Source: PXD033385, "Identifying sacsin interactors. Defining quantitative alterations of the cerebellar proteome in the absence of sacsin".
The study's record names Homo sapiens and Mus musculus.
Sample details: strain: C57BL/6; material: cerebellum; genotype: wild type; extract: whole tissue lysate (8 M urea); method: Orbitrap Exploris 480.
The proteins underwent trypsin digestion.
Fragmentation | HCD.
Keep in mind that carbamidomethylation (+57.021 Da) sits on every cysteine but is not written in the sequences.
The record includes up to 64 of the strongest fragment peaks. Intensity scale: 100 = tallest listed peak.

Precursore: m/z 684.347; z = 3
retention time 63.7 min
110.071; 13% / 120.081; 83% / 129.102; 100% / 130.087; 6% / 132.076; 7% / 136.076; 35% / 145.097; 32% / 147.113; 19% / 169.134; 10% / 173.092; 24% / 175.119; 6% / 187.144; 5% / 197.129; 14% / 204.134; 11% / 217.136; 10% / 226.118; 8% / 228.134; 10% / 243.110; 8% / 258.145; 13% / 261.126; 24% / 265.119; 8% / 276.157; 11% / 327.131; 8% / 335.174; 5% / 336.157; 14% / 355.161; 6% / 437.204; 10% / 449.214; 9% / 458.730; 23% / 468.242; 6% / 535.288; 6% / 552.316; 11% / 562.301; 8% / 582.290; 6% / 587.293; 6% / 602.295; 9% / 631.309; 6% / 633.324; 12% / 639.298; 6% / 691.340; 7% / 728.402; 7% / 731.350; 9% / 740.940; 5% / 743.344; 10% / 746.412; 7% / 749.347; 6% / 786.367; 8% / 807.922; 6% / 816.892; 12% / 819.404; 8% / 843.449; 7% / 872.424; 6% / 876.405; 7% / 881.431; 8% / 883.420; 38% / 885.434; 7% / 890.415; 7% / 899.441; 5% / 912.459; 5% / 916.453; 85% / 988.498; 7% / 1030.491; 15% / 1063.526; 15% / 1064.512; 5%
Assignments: 147.113 (y1 +K); 204.134 (y2 +G); 335.174 (y3 +M); 449.214 (y4 +N); 562.301 (y5 +L); 691.340 (y6 +E); 819.404 (y7 +Q); 916.453 (y8 +P); 458.730 (y8++); 1063.526 (y9 +F); 807.922 (y14++); 173.092 (b2 +TA); 336.157 (b3 +Y); 437.204 (b4 +T); 633.324 (b6 +PV); 746.412 (b7 +L); 988.498 (b9 +NQ); 129.102 (y1-H2O); 130.087 (y1-NH3); 899.441 (y8-NH3); 587.293 (y10-H2O++); 728.402 (b7-H2O); 145.097 (a2); 169.134 (int PV-CO); 197.129 (int PV); 226.118 (int PQ); 228.134 (int LN); 243.110 (int NQ); 265.119 (int YT); 355.161 (int PQE); 552.316 (int PVLNQ); 582.290 (int PQELN); 120.081 (immonium F); 136.076 (immonium Y)
First choice: TAYTPVLNQFPQELNMGK
Probability correct: 0.99
Mods: none
Cleavages seen: 14 of 17
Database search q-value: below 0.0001
Observed mass: 2050.019 Da